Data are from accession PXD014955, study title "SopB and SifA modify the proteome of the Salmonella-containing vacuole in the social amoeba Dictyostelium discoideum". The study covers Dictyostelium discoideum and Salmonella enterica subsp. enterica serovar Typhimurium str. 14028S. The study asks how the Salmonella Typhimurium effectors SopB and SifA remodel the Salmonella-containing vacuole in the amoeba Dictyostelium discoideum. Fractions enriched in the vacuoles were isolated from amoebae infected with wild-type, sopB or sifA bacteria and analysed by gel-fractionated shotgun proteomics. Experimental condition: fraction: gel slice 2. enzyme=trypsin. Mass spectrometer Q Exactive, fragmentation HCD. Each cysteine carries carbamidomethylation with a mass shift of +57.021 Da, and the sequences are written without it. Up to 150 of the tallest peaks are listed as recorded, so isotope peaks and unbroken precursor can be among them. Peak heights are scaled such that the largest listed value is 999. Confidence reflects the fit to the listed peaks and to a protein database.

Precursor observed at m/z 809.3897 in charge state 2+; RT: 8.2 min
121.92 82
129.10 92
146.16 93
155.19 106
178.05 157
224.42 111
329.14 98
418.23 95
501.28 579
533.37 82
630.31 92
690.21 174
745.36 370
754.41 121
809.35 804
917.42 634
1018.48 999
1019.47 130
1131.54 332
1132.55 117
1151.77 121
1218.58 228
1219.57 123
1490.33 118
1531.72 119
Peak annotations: 501.28 y4, 630.31 y5 +E, 917.42 y8 +GET, 1018.48 y9 +T, 1131.54 y10 +L, 1218.58 y11 +S, 329.14 b3 +VDN, 1019.47 y9 13C, 1132.55 y10 13C, 1219.57 y11 13C
Assignment: VDNASLTGETEPQTR
Posterior probability: 0.90
Formula: C65H108N20O28 | Theoretical neutral mass: 1616.7642 Da | Precursor error: +0.4 ppm | Explained intensity: 56% | From protein: P-type ATPase (DDB_G0267924, Q55FW3) | Position in protein: 309-323 | Species: Dictyostelium discoideum | Residues the ladder does not order: V1-N3, G8-T10, P12-R15